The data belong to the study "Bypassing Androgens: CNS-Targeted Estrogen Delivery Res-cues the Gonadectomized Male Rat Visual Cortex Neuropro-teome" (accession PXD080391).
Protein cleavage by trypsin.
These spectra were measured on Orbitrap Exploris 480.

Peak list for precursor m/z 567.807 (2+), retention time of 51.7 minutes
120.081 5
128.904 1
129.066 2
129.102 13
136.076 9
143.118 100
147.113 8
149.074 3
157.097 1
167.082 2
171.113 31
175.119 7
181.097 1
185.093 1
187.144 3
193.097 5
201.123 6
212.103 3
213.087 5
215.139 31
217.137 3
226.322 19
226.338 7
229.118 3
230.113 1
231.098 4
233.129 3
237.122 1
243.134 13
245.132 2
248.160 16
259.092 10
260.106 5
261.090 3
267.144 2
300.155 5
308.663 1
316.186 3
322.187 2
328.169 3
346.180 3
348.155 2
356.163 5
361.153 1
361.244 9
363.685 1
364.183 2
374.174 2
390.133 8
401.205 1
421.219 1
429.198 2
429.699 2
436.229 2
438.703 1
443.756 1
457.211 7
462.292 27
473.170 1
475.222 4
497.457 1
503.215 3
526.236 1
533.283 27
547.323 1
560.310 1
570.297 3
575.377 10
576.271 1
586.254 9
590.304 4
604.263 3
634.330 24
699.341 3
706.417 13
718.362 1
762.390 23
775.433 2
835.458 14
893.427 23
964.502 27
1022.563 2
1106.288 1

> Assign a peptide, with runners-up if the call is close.
AVEEMITITK (prob. 99%)

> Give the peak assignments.
y1-H2O at 129.102 | a2 at 143.118 | y1 at 147.113 | b2 at 171.113 | int(IT-CO) at 187.144 | int(VE-CO) at 201.123 | int(IT) at 215.139 | int(MI-CO) at 217.137 | int(VE) at 229.118 | int(EE-CO) at 231.098 | int(MI) at 245.132 | y2 at 248.160 | int(EE) at 259.092 | int(EM) at 261.090 | b3 at 300.155 | int(TIT) at 316.186 | int(MIT-H2O) at 328.169 | int(MIT) at 346.180 | y3 at 361.244 | int(EEM) at 390.133 | a4 at 401.205 | b4 at 429.198 | y4 at 462.292 | int(EMIT) at 475.222 | int(EEMI) at 503.215 | y5 at 575.377 | y6 at 706.417 | y7 at 835.458 | y8 at 964.502
Likely also present: ELMQTPNFR, charge 2, m/z 568.28; its peaks: y1 at 175.119 | b2 at 243.134 | y2 at 322.187 | b3 at 374.174 | y3 at 436.229 | y4 at 533.283 | y5 at 634.330 | y6 at 762.390 | y7 at 893.427